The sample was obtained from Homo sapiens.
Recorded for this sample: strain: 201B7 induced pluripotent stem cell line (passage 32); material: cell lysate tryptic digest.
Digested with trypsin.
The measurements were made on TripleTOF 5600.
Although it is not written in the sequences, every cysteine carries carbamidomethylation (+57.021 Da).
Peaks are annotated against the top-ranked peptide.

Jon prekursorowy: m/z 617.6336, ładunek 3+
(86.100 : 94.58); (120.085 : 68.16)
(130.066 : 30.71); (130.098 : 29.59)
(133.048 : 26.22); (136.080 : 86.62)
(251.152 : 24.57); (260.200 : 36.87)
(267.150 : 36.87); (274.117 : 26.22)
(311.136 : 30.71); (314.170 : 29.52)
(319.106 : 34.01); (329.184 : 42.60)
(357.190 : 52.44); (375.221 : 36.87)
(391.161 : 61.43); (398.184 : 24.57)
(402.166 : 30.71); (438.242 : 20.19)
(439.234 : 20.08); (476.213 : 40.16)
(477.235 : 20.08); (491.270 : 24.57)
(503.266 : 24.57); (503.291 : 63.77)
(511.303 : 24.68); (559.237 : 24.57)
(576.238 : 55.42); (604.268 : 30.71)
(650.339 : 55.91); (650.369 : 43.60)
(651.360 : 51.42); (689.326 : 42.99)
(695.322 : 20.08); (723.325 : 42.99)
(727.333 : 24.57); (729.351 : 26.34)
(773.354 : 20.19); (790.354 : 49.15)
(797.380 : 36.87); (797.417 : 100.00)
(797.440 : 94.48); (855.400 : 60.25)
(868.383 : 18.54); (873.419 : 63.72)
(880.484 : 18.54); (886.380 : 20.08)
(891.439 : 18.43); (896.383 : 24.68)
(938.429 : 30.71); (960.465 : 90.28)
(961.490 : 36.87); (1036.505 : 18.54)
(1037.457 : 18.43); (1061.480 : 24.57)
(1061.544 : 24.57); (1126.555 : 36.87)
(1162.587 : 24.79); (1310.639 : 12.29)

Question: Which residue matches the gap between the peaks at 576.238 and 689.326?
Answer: The observed gap, 113.088, agrees with the residue mass of leucine or isoleucine (L/I), 113.084.

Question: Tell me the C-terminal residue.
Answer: Lysine, written K.

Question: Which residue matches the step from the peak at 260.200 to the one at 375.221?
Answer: The distance between the peaks is 115.021, which fits the residue mass of aspartate (D), 115.027.

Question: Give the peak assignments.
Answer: y2 260.20, y3 375.22, y5 503.29, y6 650.34, y7 797.42, y8 960.47, y9 1061.54, y10 1162.59, y14++ 797.38, b6 576.24, b7 689.33, b9 891.44, b9-H2O 873.42, int(CSA) 319.11, int(FGAD) 391.16

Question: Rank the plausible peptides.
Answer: {"SGLCSALTTYFFGADLK": "99%"}